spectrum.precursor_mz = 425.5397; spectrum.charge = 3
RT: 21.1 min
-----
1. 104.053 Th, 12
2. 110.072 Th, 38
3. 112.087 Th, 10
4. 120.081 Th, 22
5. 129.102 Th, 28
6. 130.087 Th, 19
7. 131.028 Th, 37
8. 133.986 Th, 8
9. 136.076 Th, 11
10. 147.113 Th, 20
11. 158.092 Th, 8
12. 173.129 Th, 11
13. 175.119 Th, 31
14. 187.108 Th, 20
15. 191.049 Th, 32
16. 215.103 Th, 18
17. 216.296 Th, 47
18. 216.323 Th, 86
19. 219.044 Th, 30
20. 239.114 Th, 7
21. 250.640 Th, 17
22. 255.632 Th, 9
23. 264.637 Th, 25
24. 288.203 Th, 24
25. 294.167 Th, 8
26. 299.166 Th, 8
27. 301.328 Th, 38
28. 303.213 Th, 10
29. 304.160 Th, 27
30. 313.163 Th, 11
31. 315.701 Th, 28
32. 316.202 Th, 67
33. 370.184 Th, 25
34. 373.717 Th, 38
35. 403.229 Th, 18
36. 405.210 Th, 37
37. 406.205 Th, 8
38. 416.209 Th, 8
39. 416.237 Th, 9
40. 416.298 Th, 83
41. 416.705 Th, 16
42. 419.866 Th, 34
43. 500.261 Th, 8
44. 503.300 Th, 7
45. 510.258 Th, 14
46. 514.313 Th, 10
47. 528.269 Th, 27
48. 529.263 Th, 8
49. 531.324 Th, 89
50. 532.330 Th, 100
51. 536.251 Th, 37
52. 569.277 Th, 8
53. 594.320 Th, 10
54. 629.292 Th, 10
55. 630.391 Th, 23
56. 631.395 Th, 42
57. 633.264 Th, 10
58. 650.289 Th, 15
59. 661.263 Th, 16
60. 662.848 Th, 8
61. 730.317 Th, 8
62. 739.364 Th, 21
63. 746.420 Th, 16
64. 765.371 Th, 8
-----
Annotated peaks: 110.072 -> immonium H, 536.251 -> y4, 405.210 -> y3, 419.866 -> precursor-NH3^3+, 175.119 -> y1, 304.160 -> y2, 528.269 -> b4, 370.184 -> b6^2+, 264.637 -> b4^2+, 120.081 -> immonium F, 739.364 -> b6, 650.289 -> y5, 510.258 -> b4-H2O, 104.053 -> immonium M, 313.163 -> b5^2+, 112.087 -> immonium R-NH3, 633.264 -> y5-NH3, 255.632 -> b4-H2O^2+, 294.167 -> b2, 730.317 -> y6-NH3, 569.277 -> y9^2+, 158.092 -> y1-NH3
Proposed peptide: HRFSPNMTER (prob. 99%)
Precursor mass error: -1.0 ppm; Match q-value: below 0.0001; Protein: Phosphatidylinositol 4-kinase alpha (Pi4ka, E9Q3L2); Observed mass: 1273.597 Da

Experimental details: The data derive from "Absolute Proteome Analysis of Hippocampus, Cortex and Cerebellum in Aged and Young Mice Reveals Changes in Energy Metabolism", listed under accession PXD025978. This one is from Mus musculus. Sample details: strain: C57BL/10J; extract: SDS lysate, MED FASP LysC and trypsin digest. The protein sample was treated with trypsin for digestion. Note that the data were acquired on Q Exactive HF with HCD fragmentation.